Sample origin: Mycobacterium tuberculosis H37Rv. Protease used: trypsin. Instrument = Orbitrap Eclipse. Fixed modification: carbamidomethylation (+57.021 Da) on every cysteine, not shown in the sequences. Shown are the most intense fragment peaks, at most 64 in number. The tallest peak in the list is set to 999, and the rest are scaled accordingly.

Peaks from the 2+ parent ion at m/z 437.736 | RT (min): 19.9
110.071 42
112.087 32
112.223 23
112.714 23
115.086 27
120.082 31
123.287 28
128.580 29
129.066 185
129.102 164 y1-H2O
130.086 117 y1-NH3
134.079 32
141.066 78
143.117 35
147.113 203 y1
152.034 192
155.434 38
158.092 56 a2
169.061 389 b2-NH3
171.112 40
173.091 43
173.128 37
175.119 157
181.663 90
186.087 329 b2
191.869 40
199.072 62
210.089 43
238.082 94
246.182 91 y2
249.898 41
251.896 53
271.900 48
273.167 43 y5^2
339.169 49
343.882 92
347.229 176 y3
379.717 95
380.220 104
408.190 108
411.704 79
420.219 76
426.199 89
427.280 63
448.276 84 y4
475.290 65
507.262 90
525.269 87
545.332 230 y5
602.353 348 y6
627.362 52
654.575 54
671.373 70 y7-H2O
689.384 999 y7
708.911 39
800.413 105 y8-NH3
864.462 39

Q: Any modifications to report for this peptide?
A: No, none.

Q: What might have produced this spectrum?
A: GQSGPTTVK
Reliability: secure, 99%

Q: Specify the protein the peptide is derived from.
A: Probable lipoprotein aminopeptidase LpqL (lpqL, P96264), residues 232 to 240.

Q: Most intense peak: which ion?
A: At m/z 689.384 the ion is y7, which denotes the last 7 residues (SGPTTVK), charge 1+.